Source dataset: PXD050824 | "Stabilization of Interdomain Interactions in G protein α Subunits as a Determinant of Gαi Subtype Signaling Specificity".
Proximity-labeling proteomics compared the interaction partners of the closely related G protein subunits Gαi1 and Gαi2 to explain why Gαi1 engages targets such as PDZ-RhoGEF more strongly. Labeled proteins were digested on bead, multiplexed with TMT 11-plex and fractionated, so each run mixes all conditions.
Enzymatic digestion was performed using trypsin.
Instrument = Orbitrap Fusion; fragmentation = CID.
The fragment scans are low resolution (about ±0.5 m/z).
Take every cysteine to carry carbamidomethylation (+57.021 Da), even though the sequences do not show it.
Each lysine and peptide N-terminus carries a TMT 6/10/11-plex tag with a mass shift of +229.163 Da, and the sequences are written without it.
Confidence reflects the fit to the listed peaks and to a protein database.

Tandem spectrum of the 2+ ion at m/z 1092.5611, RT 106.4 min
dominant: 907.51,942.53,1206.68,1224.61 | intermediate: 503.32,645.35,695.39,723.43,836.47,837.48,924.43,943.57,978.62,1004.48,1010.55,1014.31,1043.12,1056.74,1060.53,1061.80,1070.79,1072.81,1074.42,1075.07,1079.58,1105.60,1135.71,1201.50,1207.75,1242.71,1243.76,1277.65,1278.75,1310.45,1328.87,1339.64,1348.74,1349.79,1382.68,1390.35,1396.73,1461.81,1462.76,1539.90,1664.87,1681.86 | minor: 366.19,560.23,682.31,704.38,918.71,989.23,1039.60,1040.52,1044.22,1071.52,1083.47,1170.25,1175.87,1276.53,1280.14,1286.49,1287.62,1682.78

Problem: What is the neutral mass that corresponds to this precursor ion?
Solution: 2183.108 Da = 2 × (m/z − 1.00728).

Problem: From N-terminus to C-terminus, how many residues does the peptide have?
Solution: It contains 19 residues.

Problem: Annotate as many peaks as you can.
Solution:
- 503.32: b_3
- 560.23: b_4
- 645.35: y_6
- 695.39: a_5
- 723.43: b_5
- 836.47: b_6
- 837.48: b_6 isotope
- 907.51: b_7
- 942.53: y_9
- 943.57: y_9 isotope
- 978.62: b_8
- 1079.58: b_9
- 1083.47: precursor-H2O^2+
- 1105.60: y_10
- 1206.68: y_11
- 1207.75: y_11 isotope
- 1224.61: b_10-H2O
- 1242.71: b_10
- 1243.76: b_10 isotope
- 1277.65: y_12
- 1278.75: y_12 isotope
- 1339.64: b_11
- 1348.74: y_13
- 1349.79: y_13 isotope
- 1461.81: y_14
- 1462.76: y_14 isotope
- 1539.90: b_13
- 1664.87: y_16-NH3
- 1681.86: y_16
- 1682.78: y_16 isotope

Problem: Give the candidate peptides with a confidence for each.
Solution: GSEGYLAATYPTVGQTSPR - high